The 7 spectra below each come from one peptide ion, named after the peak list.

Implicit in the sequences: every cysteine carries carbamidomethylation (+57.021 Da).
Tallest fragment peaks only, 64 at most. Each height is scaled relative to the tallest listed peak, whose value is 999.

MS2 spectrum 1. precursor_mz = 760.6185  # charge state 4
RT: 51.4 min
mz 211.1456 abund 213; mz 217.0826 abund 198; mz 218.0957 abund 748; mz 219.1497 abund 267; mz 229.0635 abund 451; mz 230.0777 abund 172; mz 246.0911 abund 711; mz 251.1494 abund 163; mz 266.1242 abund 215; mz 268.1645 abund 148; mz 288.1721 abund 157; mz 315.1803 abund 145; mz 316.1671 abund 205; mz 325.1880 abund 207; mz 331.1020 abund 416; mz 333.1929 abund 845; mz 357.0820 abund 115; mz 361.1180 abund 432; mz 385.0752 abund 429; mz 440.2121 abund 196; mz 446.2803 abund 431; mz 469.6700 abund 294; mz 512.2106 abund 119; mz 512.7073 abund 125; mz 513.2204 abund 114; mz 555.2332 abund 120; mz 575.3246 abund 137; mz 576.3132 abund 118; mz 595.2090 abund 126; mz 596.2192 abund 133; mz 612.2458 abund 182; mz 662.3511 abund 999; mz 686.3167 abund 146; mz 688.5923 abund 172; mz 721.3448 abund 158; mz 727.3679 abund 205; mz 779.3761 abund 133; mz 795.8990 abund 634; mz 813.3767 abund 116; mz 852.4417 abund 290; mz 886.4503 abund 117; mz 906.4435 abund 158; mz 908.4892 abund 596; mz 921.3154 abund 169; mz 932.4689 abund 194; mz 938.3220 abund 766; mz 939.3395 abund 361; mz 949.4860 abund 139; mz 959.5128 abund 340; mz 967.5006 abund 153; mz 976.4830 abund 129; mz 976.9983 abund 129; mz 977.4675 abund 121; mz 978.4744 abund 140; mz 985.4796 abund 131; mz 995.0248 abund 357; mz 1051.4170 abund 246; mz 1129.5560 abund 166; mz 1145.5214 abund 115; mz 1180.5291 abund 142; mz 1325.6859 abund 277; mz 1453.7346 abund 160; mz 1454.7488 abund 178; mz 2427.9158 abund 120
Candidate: NMDPLNDNIATLLHQSSDKFVSELWK, carrying an aluminium ion in place of three protons (+23.958 Da) at an undetermined site (confidence 90%)
Source protein: Myosin-9 (MYH9, P35579); Protein's organism: Homo sapiens; Precursor neutral mass: 3038.445 Da
Peak annotations:
internal-PL 211.1456
internal-SE 217.0826
a2 218.0957
b2-17 229.0635
internal-ND 230.0777
b2 246.0911
internal-LH 251.1494
internal-HQ 266.1242
y2-18 315.1803
y2-17 316.1671
internal-PLN 325.1880
y2 333.1929
a3 357.0820
b3 385.0752
internal-PLND 440.2121
y3 446.2803
y4 575.3246
y9(2+) 576.3132
b5 595.2090
y5 662.3511
y12(2+) 727.3679
y13(2+) 795.8990
y14(2+) 852.4417
y7 908.4892
b8-17 921.3154
b8 938.3220
y16(2+) 959.5128
y17(2+) 995.0248
b9 1051.4170
b21-18(2+) 1180.5291
y11 1325.6859
y12 1453.7346
y12+i 1454.7488

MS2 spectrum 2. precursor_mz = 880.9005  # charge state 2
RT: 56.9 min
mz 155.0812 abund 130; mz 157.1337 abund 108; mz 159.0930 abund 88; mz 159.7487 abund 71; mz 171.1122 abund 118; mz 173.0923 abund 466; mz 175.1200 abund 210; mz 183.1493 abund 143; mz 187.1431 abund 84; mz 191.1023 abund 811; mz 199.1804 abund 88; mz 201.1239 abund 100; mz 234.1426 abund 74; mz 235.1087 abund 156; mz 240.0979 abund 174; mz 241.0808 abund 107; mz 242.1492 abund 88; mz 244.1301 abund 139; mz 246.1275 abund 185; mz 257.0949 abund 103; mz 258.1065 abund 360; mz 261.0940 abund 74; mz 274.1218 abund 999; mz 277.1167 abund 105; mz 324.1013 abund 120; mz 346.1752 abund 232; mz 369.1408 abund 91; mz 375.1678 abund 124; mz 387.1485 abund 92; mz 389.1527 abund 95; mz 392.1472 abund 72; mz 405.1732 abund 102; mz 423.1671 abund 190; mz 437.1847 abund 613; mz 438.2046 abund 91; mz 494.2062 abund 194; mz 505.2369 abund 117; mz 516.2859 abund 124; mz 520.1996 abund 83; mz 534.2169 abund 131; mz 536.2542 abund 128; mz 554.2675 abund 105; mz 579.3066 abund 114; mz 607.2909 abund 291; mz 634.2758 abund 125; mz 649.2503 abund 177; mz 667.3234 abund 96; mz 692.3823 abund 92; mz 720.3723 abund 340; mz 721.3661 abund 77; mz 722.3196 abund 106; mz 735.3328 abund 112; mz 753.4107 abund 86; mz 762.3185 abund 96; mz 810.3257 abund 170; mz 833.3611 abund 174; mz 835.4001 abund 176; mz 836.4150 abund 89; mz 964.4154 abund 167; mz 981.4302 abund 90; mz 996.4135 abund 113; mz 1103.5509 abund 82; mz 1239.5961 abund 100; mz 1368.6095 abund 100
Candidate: LCYVALDFEQEMATA (confidence 99%)
Explained intensity: 59%; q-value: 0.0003; Precursor neutral mass: 1759.786 Da
Peak annotations:
internal-VA 171.1122
y2-18 173.0923
y2 191.1023
internal-EQ-18 240.0979
y3-18 244.1301
a2 246.1275
internal-EQ 258.1065
b2 274.1218
internal-FE 277.1167
internal-CY 324.1013
internal-EQE-18 369.1408
y4-18 375.1678
internal-EQE 387.1485
internal-DFE 392.1472
internal-FEQ 405.1732
internal-CYV 423.1671
b3 437.1847
internal-CYVA 494.2062
internal-DFEQ 520.1996
internal-FEQE 534.2169
b4 536.2542
b5 607.2909
a6 692.3823
b6 720.3723
b7 835.4001
b11 1368.6095

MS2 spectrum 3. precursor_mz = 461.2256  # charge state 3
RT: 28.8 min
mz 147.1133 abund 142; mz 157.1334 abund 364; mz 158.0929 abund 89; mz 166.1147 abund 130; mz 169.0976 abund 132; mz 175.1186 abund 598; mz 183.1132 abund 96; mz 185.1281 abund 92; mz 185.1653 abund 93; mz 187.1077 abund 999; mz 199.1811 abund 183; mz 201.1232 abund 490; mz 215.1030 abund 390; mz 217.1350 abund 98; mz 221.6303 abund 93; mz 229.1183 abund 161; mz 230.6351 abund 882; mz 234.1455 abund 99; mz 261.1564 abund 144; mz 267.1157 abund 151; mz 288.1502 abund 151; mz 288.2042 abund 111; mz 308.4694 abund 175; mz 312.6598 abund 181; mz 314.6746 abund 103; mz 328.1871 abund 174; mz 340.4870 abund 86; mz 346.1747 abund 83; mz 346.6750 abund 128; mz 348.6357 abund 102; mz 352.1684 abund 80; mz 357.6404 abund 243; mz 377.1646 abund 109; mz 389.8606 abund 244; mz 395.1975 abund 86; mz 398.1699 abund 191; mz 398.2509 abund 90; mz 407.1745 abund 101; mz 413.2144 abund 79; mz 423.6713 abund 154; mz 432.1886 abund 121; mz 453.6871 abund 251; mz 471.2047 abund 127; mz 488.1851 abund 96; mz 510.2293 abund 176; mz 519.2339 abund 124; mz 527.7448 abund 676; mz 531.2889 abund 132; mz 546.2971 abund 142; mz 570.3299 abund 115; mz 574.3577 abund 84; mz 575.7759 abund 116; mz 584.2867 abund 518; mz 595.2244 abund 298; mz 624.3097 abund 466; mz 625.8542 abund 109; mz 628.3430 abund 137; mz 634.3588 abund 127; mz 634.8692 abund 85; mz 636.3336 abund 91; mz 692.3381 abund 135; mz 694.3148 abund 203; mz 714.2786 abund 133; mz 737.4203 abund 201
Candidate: DVLLQVDDERR and an aluminium ion in place of three protons (+23.958 Da), position not fixed by the fragments (confidence 90%)
Source protein: Myosin-9 (MYH9, P35579); Protein's organism: Homo sapiens; Precursor neutral mass: 1380.655 Da
Peak annotations:
y1-17 158.0929
y2(2+) 166.1147
y1 175.1186
a2 187.1077
b2 215.1030
y3-18(2+) 221.6303
y3(2+) 230.6351
y4(2+) 288.1502
b3 328.1871
y5-18(2+) 348.6357
y8(3+) 352.1684
y5(2+) 357.6404
y9(3+) 389.8606
y6-18(2+) 398.1699
y6(2+) 407.1745
y7(2+) 471.2047
y8-17(2+) 519.2339
y8(2+) 527.7448
y9-17(2+) 575.7759
y9(2+) 584.2867
y5 714.2786

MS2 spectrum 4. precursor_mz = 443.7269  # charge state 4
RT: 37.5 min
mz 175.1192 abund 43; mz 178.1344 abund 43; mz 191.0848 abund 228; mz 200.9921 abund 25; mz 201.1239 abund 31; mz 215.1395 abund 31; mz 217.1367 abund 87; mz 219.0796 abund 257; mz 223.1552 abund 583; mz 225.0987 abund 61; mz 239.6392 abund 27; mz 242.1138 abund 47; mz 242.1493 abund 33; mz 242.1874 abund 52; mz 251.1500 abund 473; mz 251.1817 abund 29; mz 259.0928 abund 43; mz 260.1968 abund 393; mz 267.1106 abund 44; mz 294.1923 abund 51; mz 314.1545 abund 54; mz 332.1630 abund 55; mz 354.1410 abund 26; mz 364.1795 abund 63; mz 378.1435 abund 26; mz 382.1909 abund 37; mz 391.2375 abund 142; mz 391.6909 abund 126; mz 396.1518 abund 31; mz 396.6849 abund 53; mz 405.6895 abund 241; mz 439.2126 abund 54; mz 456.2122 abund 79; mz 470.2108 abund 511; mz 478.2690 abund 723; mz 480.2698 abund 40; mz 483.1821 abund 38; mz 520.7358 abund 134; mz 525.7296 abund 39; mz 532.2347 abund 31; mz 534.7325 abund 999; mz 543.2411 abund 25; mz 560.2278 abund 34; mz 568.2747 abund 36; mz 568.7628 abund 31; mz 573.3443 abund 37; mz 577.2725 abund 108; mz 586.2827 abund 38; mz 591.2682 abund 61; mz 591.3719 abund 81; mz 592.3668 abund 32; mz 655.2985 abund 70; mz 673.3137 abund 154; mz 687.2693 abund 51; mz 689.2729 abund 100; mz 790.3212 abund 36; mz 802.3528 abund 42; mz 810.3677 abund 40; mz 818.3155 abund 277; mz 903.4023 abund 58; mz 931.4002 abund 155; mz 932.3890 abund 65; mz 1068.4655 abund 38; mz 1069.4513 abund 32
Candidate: HIMGFSHEEILSMLK (confidence 99%)
Explained intensity: 75%; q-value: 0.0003; Source protein: Myosin-10 (MYH10, P35580); Protein's organism: Homo sapiens; Precursor neutral mass: 1770.878 Da
Peak annotations:
internal-SM-28 191.0848
internal-LS 201.1239
internal-SM 219.0796
a2 223.1552
internal-SH 225.0987
y4(2+) 239.6392
y2-18 242.1874
b2 251.1500
internal-EE 259.0928
y2 260.1968
internal-HE 267.1106
internal-LSM-18 314.1545
internal-LSM 332.1630
internal-SHE 354.1410
b3-18 364.1795
internal-HEE-18 378.1435
b3 382.1909
y3 391.2375
internal-HEE 396.1518
b7-18(2+) 396.6849
b7(2+) 405.6895
b4 439.2126
b8(2+) 470.2108
y4 478.2690
internal-SHEE 483.1821
b9-18(2+) 525.7296
b9(2+) 534.7325
b5-18 568.2747
y5-18 573.3443
b5 586.2827
b10(2+) 591.2682
b6-18 655.2985
b6 673.3137
b7 810.3677
b9 1068.4655

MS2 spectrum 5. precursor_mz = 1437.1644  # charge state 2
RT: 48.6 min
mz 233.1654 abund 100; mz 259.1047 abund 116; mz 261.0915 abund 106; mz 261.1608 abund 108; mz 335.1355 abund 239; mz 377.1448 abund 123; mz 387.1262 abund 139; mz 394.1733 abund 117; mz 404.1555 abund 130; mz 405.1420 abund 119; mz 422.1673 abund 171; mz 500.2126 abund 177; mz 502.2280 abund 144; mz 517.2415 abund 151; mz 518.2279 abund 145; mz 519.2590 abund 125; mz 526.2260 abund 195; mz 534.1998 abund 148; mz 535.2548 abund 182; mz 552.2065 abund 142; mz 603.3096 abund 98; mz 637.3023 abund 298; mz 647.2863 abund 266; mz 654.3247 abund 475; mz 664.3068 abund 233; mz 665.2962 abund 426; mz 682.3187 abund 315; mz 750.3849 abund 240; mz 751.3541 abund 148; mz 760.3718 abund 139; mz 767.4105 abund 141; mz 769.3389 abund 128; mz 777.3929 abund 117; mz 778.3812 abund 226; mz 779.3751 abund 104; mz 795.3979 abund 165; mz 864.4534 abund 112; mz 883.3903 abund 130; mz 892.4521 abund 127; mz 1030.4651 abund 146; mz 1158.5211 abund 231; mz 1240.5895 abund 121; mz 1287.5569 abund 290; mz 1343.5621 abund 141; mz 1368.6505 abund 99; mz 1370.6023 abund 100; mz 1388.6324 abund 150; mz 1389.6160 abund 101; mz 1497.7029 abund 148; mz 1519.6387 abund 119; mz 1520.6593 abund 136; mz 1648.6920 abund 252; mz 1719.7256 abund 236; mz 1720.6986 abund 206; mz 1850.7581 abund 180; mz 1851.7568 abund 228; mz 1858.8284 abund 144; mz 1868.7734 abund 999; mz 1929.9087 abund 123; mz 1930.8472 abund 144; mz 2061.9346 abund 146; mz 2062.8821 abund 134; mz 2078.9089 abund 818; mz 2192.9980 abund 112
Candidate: FLSNGYIPIPGQQDKDNFQETMEAM (confidence 90%)
Explained intensity: 49%; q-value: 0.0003; Source protein: Myosin-10 (MYH10, P35580); Protein's organism: Homo sapiens; Precursor neutral mass: 2872.314 Da
Peak annotations:
a2 233.1654
internal-SNG 259.1047
b2 261.1608
internal-NGY 335.1355
internal-DNF 377.1448
internal-SNGY 422.1673
b5-17 502.2280
b5 519.2590
internal-PGQQD 526.2260
a6 654.3247
b6-18 664.3068
b6-17 665.2962
b6 682.3187
a7 767.4105
b7-18 777.3929
b7-17 778.3812
b7 795.3979
a8 864.4534
b8 892.4521
y11 1343.5621
y16-18 1850.7581
y16-17 1851.7568
y16 1868.7734
y18 2078.9089

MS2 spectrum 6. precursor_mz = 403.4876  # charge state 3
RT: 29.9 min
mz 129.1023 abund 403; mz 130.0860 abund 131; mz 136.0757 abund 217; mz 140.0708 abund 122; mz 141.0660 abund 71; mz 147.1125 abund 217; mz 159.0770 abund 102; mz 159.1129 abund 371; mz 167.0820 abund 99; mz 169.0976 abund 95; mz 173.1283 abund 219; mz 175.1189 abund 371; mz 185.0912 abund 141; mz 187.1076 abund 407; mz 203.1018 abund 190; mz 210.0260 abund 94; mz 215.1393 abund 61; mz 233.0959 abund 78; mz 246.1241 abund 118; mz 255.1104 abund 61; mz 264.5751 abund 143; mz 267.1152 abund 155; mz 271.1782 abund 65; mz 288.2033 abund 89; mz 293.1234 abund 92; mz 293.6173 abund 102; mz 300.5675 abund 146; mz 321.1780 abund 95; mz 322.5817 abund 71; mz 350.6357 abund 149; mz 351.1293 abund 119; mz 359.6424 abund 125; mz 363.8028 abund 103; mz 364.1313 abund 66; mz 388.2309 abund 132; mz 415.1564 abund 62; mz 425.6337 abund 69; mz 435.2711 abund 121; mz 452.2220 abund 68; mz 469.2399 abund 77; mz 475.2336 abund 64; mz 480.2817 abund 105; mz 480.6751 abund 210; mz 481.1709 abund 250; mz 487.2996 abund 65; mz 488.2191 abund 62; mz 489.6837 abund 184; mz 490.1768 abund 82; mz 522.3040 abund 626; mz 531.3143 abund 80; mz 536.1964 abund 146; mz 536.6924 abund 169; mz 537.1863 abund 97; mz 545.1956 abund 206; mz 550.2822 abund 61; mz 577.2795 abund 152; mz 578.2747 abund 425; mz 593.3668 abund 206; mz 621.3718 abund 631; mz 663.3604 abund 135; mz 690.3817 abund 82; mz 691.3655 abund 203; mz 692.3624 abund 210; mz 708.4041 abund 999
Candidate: TEMEDLMSSK with a calcium ion in place of two protons (+37.947 Da); the site is not settled (confidence 90%)
Source protein: Myosin-9 (MYH9, P35579); Protein's organism: Homo sapiens; Precursor neutral mass: 1207.441 Da
Peak annotations:
y1-18 129.1023
y1-17 130.0860
y1 147.1125
a2 203.1018
y3 321.1780
y6-18(2+) 350.6357
y6-17(2+) 351.1293
y6(2+) 359.6424
y7-18(2+) 415.1564
y4 452.2220
y8-18(2+) 480.6751
y8-17(2+) 481.1709
y8(2+) 489.6837
y9-18(2+) 545.1956

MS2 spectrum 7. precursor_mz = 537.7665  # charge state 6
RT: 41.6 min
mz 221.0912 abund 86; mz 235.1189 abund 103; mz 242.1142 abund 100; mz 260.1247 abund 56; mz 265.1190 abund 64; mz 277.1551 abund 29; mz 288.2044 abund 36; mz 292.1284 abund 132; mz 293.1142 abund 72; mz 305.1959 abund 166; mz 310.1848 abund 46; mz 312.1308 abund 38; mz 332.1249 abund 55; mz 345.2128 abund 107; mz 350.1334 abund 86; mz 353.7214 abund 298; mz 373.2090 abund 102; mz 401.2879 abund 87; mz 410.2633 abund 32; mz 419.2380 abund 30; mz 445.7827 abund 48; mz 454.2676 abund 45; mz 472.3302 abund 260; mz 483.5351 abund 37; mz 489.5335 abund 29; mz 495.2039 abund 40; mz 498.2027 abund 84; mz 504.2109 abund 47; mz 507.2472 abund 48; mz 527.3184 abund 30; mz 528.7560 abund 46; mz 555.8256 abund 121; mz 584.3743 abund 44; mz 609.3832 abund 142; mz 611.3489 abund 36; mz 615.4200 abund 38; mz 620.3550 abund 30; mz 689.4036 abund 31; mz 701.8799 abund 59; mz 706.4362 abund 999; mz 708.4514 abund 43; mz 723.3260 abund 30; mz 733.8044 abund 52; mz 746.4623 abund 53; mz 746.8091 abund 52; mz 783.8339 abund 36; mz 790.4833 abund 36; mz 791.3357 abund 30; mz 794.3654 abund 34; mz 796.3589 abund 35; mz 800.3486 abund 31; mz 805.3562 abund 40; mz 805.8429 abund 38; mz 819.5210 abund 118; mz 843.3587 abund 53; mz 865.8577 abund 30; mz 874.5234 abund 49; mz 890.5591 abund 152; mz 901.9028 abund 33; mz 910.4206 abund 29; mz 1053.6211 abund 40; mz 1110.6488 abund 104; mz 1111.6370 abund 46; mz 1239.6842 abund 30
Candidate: TTGIVM(+15.99)DSGDGVTHTVPIYEGYALPHAILR with a sodium ion in place of a proton (+21.982 Da); the site is not settled (confidence 90%)
Precursor neutral mass: 3220.555 Da
Peak annotations:
internal-GY 221.0912
internal-PH 235.1189
b3-18 242.1142
b3 260.1247
internal-YE-28 265.1190
internal-IY 277.1551
y2 288.2044
internal-GYA 292.1284
internal-YE 293.1142
y5(2+) 305.1959
internal-YEG-18 332.1249
y6-17(2+) 345.2128
internal-YEG 350.1334
y6(2+) 353.7214
b4 373.2090
y3 401.2879
y7(2+) 410.2633
internal-ALPH 419.2380
y8(2+) 445.7827
b5-18 454.2676
y4 472.3302
y9(2+) 527.3184
y10(2+) 555.8256
y5 609.3832
y11-18(2+) 611.3489
y11(2+) 620.3550
y6-17 689.4036
y12(2+) 701.8799
y6 706.4362
b16-18(2+) 796.3589
b16(2+) 805.3562
y7 819.5210
b8 843.3587
y8 890.5591
b18(2+) 910.4206
y9 1053.6211
y10 1110.6488
y11 1239.6842

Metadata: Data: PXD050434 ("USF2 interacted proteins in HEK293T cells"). Sample origin: Homo sapiens. Digested with trypsin. Mass spectrometer: Orbitrap Exploris 240. Fragmentation method: HCD.